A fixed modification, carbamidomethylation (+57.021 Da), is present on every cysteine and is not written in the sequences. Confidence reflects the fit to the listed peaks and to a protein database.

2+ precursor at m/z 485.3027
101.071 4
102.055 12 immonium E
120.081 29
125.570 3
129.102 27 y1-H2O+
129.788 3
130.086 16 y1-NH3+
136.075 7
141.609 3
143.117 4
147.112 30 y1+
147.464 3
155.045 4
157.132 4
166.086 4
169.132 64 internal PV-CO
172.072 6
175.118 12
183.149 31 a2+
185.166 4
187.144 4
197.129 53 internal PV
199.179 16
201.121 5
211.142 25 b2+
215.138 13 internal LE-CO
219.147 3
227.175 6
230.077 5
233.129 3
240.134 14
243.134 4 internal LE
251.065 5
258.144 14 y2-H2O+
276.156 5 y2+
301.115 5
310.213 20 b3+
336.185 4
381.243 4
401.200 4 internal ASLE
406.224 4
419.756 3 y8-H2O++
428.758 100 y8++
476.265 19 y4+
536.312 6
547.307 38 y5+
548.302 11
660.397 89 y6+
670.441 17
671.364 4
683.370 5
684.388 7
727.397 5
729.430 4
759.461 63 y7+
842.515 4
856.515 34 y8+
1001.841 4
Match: LPVIASLEK
Assignment confidence: secure
Mods: none; Elemental formula: C45H80N10O13; Theoretical neutral mass: 968.5906 Da; Precursor mass error: +0.2 ppm; Cleavages seen: 7 of 8; Protein: ATP-dependent Clp protease ATP-binding subunit ClpX (clpX, P50866); Species: Bacillus subtilis; Precursor neutral mass: 968.591 Da; Residues whose order the peaks leave open: S6-L7

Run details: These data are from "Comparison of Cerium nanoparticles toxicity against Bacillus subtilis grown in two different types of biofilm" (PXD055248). The analysed material came from Bacillus subtilis. The sample: strain: NCIB3610. Protease used: trypsin. The data come from Q Exactive.